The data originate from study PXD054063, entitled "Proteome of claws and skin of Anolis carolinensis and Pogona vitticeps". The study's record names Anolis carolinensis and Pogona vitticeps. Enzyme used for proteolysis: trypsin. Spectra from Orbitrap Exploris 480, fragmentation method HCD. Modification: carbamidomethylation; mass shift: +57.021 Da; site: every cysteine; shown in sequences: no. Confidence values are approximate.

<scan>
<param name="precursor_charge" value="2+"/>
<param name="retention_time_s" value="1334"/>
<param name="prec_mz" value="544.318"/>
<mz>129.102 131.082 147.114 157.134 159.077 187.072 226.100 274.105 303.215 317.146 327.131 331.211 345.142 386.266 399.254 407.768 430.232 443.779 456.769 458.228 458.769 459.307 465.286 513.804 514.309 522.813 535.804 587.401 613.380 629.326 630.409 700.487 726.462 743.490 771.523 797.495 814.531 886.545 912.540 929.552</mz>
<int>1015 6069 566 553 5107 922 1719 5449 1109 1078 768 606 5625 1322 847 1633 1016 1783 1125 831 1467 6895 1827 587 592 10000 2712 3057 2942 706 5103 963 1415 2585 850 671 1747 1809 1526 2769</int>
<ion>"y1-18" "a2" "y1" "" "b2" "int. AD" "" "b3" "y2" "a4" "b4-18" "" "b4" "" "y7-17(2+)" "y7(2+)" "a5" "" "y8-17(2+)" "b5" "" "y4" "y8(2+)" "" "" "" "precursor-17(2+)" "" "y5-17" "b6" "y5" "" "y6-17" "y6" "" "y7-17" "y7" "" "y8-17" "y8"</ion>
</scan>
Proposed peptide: SADAIK[Carbamyl]GVRK
Match confidence: fairly high
PTMs: carbamylation on K6
Molecular formula: C45H82N16O15
Explained intensity: 72%
Backbone bonds with an ion: 7 of 9
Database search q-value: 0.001
Neutral mass: 1086.621 Da